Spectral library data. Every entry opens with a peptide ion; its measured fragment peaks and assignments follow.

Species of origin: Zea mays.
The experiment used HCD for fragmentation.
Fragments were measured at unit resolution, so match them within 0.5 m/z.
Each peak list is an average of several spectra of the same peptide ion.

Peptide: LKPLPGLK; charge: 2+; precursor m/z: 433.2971
129.56(999)  133.48(16)  136.09(16)  147.20(64) [y1]  155.15(87)
159.12(52)  170.11(49)  173.20(19)  183.22(59)  197.22(28)
211.24(45)  225.23(27) [b2-NH3]  226.19(20)  240.21(31)  242.26(51)
260.25(48) [y2]  261.22(24)  268.26(114)  269.17(16)  277.21(15)
286.25(36)  305.20(23)  312.88(21) [y6++]  317.23(41) [y3]  322.24(23) [b3-NH3]
365.29(31)  396.37(42) [y4-H2O]  403.34(18)  414.39(787) [y4]  415.33(118) [y4 M+1]
450.37(36)  478.40(43)  479.29(18)  516.38(23)  527.44(44) [y5]
606.47(16)  624.53(403) [y6]  625.50(91) [y6 M+1]  679.45(15)  752.55(20) [y7]
Confidence: 99%